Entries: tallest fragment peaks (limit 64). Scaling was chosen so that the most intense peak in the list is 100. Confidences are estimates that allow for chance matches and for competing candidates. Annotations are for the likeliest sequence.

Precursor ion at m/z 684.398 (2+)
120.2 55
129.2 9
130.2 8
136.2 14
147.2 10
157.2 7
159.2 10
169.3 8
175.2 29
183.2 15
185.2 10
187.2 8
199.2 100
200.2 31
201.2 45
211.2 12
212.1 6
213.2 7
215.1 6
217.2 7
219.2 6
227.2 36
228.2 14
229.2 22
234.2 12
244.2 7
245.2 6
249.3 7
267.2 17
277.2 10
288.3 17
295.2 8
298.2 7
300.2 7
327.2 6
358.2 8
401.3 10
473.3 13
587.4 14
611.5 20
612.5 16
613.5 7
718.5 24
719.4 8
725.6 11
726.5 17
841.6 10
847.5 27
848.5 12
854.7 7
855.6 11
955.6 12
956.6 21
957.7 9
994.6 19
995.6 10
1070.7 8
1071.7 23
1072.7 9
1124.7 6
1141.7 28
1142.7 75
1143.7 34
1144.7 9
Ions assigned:
m/z 157.2: y1-H2O
m/z 175.2: y1
m/z 199.2: a2
m/z 227.2: b2
m/z 288.3: y2
m/z 298.2: b3
m/z 401.3: y3
m/z 611.5: y5
m/z 725.6: y6
m/z 955.6: y8
m/z 1070.7: y9
m/z 1124.7: y10-NH3
m/z 1141.7: y10
Best hit: LIADTENPLILR, 99%
Mods: none; Chemical formula: C61H106N16O19; Explained intensity: 28%; Backbone bonds with an ion: 8 of 11; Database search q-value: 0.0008; From protein: Dolichyl-diphosphooligosaccharide--protein glycosyltransferase 48 kDa subunit (552051, A0A7M7IM62); Species: Apis mellifera; Measured neutral mass: 1366.781 Da; Cleavage: one end was not made by the enzyme; Order taken from the database: T5-E6, P8-L9

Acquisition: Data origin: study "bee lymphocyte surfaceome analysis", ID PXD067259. Derived from Apis mellifera. The study maps the cell surface proteome (surfaceome) of honey bee hemocytes to catalogue proteins that mediate immune cell interactions. Hemocytes were shaved with trypsin to release surface peptides, which were analysed by shotgun proteomics alongside transcriptomics. The digesting enzyme was trypsin. Recorded with HCD fragmentation (instrument: Orbitrap Exploris 240). Fragment tolerance: 0.5 m/z.